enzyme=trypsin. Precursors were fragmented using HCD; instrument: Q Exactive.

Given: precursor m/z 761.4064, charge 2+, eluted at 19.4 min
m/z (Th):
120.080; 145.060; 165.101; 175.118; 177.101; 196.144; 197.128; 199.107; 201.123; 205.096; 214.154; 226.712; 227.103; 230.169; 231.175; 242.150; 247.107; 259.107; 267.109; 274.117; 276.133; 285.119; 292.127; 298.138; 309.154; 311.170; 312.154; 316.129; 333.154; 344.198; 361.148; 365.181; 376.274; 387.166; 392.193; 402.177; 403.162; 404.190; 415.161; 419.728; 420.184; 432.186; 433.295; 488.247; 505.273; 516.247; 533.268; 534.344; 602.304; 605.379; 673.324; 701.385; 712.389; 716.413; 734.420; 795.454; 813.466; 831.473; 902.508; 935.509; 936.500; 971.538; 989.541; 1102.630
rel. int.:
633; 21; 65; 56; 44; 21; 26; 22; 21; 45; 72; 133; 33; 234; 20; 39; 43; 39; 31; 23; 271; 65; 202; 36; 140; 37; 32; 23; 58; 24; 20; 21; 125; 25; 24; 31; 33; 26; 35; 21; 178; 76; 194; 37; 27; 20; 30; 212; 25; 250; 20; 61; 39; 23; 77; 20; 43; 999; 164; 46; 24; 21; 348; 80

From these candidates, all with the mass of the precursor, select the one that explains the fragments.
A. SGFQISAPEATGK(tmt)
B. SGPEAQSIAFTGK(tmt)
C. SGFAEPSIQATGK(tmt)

The answer is A.

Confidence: 99%
Labelled peaks:
  831.47 y_6+
  120.08 immonium F
  989.54 y_8+
  276.13 int FQ
  605.38 y_4+
  230.17 intact tag
  534.34 y_3+
  292.13 b_3+
  433.30 y_2+
  420.18 b_4+
  902.51 y_7+
  376.27 y_1+
  1102.63 y_9+
  734.42 y_5+
  214.15 int QI-CO
  333.15 int GFQ
  205.10 int GF
  177.10 int GF-CO
  813.47 y_6-H2O+
  242.15 int QI
  298.14 int APE
  403.16 b_4-NH3+
  227.10 int PE
  402.18 b_4-H2O+
  533.27 b_5+
  505.27 a_5+
  392.19 a_4+
  716.41 y_5-H2O+
  274.12 b_3-H2O+
  199.11 int PE-CO
  971.54 y_8-H2O+
  201.12 int IS
  145.06 b_2+
  516.25 b_5-NH3+
  673.32 b_7-H2O+
  231.18 intact tag isotope